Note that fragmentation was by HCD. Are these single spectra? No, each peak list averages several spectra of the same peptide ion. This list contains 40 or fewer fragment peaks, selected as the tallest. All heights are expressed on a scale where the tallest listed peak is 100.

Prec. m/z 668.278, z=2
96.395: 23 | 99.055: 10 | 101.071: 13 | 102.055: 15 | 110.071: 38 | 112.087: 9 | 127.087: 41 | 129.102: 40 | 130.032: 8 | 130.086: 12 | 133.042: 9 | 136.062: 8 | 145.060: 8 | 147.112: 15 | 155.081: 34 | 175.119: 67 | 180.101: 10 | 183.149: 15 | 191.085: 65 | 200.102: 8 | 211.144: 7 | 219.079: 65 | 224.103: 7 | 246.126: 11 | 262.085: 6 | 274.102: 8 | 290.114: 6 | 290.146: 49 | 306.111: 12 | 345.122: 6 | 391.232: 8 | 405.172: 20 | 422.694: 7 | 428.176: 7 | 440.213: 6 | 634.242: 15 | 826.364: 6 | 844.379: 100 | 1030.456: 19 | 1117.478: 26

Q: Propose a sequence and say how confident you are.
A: M[Oxidation]ASGEPLNDDDR
Certainty: 99%

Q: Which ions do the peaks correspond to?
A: 102.055 imm. E, 112.087 imm. R-NH3, 145.060 internal-SG, 155.081 b2-CH4SO+, 175.119 y1+, 183.149 internal-PL-CO, 191.085 a2+, 211.144 internal-PL, 219.079 b2+, 274.102 internal-SGE, 290.146 y2+, 306.111 b3+, 345.122 b4-H2O+, 405.172 y3+, 422.694 y7++, 428.176 b5-CH4SO+, 440.213 internal-PLND, 634.242 y5+, 826.364 y7-H2O+, 844.379 y7+, 1117.478 y10+